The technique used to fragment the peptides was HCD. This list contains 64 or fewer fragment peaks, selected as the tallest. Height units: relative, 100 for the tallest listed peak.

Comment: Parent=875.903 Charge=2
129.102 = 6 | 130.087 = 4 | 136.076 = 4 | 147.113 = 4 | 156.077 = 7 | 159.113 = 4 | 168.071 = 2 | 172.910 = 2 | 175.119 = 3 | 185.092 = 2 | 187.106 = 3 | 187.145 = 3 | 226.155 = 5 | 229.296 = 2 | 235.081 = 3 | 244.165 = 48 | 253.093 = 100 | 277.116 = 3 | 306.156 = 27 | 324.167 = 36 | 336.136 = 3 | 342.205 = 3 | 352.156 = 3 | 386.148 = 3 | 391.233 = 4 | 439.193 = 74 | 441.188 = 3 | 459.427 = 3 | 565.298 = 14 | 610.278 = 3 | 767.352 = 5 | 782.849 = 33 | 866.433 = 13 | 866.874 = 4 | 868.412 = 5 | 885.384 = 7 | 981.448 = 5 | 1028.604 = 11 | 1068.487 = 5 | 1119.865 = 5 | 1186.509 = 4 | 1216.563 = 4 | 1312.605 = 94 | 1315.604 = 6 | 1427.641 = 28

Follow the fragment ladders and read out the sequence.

The precursor at m/z 875.903 with charge 2+ has a neutral mass of 1749.791 Da.

Starting from water plus a proton (19.018), the y series reads from the C-terminus:
y1 147.113: +128.095 = K
y2 244.165: +97.052 = P
y3 391.233: +147.068 = F
y5 565.298: +174.065 = tentatively S + S
y7 767.352: +202.054 = maybe D + S; order not shown
y8 866.433: +99.081 = V
y9 981.448: +115.015 = D
y10 1068.487: +87.039 = S
y12 1312.605: +244.118 = maybe F + P, or L/I + M; order not shown
y13 1427.641: +115.036 = D
What is left from the last y ion to MH+: 323.16 = maybe H + W; order not shown

b ladder, starting at 1.007 for a proton, read from the N-terminus:
b ion 187.106: +186.099 = maybe W, or S + V; order not shown
b ion 324.167: +137.061 = H
b ion 439.193: +115.026 = D
b ion 885.384: +446.191 = residues left unassigned
b ion 1186.509: +301.125 = maybe D + W; order not shown

Result: <186.099>HD<244.118>SDV<202.054><174.065>FPK, incomplete where a mass is shown.

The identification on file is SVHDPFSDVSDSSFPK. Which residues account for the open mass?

186.099: SV, 186.100 by calculation
244.118: PF, 244.121 by calculation
202.054: SD, 202.059 by calculation
174.065: SS, 174.064 by calculation
Peptide mass: 1749.785 Da (calculated).

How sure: firm, 99%
Annotation: y1 (147.113), y2 (244.165), y3 (391.233), y5 (565.298), y7 (767.352), y8 (866.433), y9 (981.448), y10 (1068.487), y12 (1312.605), y13 (1427.641), y14(2+) (782.849), b2 (187.106), b3 (324.167), b4 (439.193), b8 (885.384), b11 (1186.509), y1-H2O (129.102), y1-NH3 (130.087), y2-H2O (226.155), b3-H2O (306.156), a2 (159.113), int(HD) (253.093)